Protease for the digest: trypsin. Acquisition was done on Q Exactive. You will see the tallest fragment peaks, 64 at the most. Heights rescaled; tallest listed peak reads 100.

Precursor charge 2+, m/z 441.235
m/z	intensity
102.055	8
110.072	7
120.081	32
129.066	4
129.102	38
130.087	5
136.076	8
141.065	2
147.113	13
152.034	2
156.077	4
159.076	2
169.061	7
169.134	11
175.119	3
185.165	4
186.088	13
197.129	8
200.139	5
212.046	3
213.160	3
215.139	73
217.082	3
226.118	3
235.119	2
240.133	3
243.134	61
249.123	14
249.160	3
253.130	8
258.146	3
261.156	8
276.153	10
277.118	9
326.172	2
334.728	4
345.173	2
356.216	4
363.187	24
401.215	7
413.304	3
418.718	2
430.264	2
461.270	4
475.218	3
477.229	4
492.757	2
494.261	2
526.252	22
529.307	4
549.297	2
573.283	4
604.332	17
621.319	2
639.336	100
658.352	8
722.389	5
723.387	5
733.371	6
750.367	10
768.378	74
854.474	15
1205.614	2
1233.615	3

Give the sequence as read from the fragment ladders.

Precursor at m/z 441.235 and 2+, hence neutral mass 880.455 Da.

Starting from water plus a proton (19.018), the y series reads from the C-terminus:
y1 147.113: +128.095 = K
y2 276.153: +129.040 = E
y3 363.187: +87.034 = S
y4 526.252: +163.065 = Y
y5 639.336: +113.084 = L/I
y6 768.378: +129.042 = E
Step from the final y ion to the whole peptide (MH+): 113.08 = L/I

Starting from a proton (1.007), the b series reads from the N-terminus:
b2 243.134: +242.127 = a mass that would fit E + L/I, or K + N
b3 356.216: +113.082 = L/I

We match the spectrum to IELYSEK, calculated mass 880.454 Da. The masses do not tell L from I, so that choice is not read from the ladders.

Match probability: 0.99
Peak assignments: immonium E = 102.055; y1-H2O = 129.102; y1-NH3 = 130.087; immonium Y = 136.076; y1 = 147.113; a2 = 215.139; int SE = 217.082; b2 = 243.134; y2-H2O = 258.146; y2 = 276.153; y3-H2O = 345.173; b3 = 356.216; y3 = 363.187; y4 = 526.252; y5-H2O = 621.319; y5 = 639.336; y6-H2O = 750.367; y6 = 768.378